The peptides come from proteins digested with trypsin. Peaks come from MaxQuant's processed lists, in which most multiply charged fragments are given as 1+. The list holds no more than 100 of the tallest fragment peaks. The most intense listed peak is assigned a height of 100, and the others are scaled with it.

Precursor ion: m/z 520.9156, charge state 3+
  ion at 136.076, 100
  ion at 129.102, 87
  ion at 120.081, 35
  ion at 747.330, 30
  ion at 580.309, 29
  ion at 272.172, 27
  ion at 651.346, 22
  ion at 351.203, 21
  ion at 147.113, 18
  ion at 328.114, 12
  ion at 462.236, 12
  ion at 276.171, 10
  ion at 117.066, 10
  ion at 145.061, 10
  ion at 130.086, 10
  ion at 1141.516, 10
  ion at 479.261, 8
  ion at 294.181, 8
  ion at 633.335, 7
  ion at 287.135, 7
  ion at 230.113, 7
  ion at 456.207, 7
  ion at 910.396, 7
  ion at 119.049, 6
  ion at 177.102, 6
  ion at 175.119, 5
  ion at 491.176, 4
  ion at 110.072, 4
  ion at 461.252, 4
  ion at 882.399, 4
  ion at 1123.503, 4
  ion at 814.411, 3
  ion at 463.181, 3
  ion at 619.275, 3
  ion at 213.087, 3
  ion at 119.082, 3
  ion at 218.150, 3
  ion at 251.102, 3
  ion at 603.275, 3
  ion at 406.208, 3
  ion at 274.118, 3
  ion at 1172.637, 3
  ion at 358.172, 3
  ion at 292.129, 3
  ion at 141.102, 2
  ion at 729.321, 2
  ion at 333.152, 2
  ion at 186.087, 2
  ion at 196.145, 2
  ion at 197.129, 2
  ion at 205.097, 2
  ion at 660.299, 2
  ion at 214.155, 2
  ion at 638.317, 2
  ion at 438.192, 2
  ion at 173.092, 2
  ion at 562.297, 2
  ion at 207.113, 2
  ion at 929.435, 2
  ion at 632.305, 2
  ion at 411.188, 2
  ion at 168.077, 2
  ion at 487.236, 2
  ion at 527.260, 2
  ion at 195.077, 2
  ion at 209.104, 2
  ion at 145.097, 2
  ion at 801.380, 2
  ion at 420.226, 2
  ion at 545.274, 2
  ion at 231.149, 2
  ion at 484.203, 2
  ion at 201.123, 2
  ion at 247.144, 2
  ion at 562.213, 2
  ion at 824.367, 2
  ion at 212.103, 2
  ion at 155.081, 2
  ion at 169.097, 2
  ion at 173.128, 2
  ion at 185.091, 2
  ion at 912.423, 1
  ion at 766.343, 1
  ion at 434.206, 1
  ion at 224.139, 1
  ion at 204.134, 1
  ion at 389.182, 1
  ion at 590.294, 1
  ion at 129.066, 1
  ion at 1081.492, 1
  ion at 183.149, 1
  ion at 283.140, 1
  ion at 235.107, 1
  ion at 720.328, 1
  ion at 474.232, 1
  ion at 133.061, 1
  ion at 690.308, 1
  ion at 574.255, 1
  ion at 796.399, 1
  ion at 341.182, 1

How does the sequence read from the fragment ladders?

The precursor sits at m/z 520.9156 with charge 3+, so the neutral mass is 1559.725 Da.

Starting from water plus a proton (19.018), the y series reads from the C-terminus:
y1 147.113: +128.095 = K
y2 294.181: +147.068 = F
y3 351.203: +57.022 = G
y4 479.261: +128.058 = Q
y5 580.309: +101.048 = T
y6 651.346: +71.037 = A
y7 814.411: +163.065 = Y
y8 929.435: +115.024 = D
y10 1141.516: +212.081 = maybe D + P; order not shown
Last y ion to whole peptide (MH+): 419.22 = a gap, not read here

b ions: N-terminus first, starting mass one proton (1.007):
b2 145.061: +144.054 = maybe G + S; order not shown
b3 292.129: +147.068 = F
b4 420.226: +128.097 = K
b6 632.305: +212.079 = maybe D + P; order not shown
b7 747.330: +115.025 = D
b8 910.396: +163.066 = Y

So far the sequence reads {144.054}FK{212.079}DYATQGFK, with masses in place of the unread parts.

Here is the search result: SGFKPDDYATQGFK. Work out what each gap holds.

The gap of 144.054 is SG, calculated 144.053.
The gap of 212.079 is PD, calculated 212.080.
Peptide mass: 1559.726 Da (calculated).

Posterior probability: 0.99
Explained peaks:
- a(2), 117.066
- F immonium, 120.081
- y(1)-H2O, 129.102
- y(1)-NH3, 130.086
- Y immonium, 136.076
- b(2), 145.061
- int. AT-CO, 145.097
- y(1), 147.113
- int. AT-H2O, 155.081
- int. AT, 173.092
- int. GF-CO, 177.102
- int. PD-CO, 185.091
- int. QG, 186.087
- int. GF, 205.097
- int. YA-CO, 207.113
- int. TQ-H2O, 212.103
- int. PD, 213.087
- int. TQ, 230.113
- int. YA, 235.107
- b(3)-H2O, 274.118
- y(2)-H2O, 276.171
- int. TQG, 287.135
- b(3), 292.129
- y(2), 294.181
- int. PDD, 328.114
- int. KPD, 341.182
- y(3), 351.203
- int. ATQG, 358.172
- b(4), 420.226
- int. TQGF, 434.206
- int. KPDD, 456.207
- y(4)-H2O, 461.252
- y(4)-NH3, 462.236
- y(4), 479.261
- int. PDDY, 491.176
- int. PDDYA, 562.213
- y(5)-H2O, 562.297
- y(5), 580.309
- b(6), 632.305
- y(6)-H2O, 633.335
- y(6), 651.346
- b(7)-H2O, 729.321
- b(7), 747.330
- y(7)-H2O, 796.399
- y(7), 814.411
- a(8), 882.399
- b(8), 910.396
- y(8), 929.435
- y(10)-H2O, 1123.503
- y(10), 1141.516